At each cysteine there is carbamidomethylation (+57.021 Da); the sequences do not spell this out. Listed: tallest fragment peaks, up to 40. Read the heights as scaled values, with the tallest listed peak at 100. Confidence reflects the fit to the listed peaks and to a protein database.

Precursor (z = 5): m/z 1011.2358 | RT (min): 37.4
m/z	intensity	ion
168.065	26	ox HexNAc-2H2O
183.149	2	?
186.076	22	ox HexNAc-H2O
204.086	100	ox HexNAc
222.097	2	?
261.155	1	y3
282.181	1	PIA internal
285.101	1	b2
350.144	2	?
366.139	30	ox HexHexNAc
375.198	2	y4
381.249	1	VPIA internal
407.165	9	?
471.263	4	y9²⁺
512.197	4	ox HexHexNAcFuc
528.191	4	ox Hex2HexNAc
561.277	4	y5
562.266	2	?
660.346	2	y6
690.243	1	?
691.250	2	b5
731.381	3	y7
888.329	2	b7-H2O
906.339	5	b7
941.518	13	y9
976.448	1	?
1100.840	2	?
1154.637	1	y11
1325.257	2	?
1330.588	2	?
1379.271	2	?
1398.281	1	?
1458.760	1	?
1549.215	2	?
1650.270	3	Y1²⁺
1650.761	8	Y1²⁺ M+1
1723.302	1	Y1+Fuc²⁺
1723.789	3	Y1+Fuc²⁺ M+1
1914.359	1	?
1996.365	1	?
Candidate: M(+15.99)HYDQSQPPYYNVTAMNVPIAVWNGGK, glycosylated (about 1956 Da of glycan, composition uncertain)
Probability correct: 0.90
Runners-up: none
Precursor neutral mass: 5051.143 Da

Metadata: Digestion: trypsin. Precursor fragmentation: HCD.